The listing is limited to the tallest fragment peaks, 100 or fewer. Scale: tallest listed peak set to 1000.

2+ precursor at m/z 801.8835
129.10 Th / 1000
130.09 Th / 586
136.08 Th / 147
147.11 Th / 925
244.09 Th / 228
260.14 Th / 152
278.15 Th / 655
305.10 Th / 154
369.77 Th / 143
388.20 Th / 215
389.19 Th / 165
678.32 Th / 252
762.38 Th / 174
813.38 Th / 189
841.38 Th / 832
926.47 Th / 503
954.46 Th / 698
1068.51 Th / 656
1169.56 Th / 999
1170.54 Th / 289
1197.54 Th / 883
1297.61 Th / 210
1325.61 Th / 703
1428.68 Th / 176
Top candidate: TQREYYLNEQMK [99%]
Modifications: none
Theoretical neutral mass: 1601.7508 Da
Bonds covered: 7 of 11
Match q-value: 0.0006
Observed mass: 1601.752 Da
Order not fixed by the main ion series: T1-Y5
Ion assignments: y1+ 147.11, y2+ 278.15, y6+ 762.38, b5+ 678.32, b6+ 841.38, b7+ 954.46, b8+ 1068.51, b9+ 1197.54, b10+ 1325.61, y1-H2O+ 129.10, y1-NH3+ 130.09, y2-H2O+ 260.14, y3-H2O+ 388.20, y3-NH3+ 389.19, a7+ 926.47, a9+ 1169.56, a10+ 1297.61, internal-NE 244.09, Imm-Y 136.08

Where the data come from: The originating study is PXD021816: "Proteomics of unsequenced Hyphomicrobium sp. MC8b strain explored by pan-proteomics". The sample is from Hyphomicrobium sp. MC8b. Experimental condition: strain: MC8b; material: cells; medium: mineral minimal medium; time: exponential phase; genome: PRJEB40967. Protease used: trypsin. Measured on Q Exactive HF.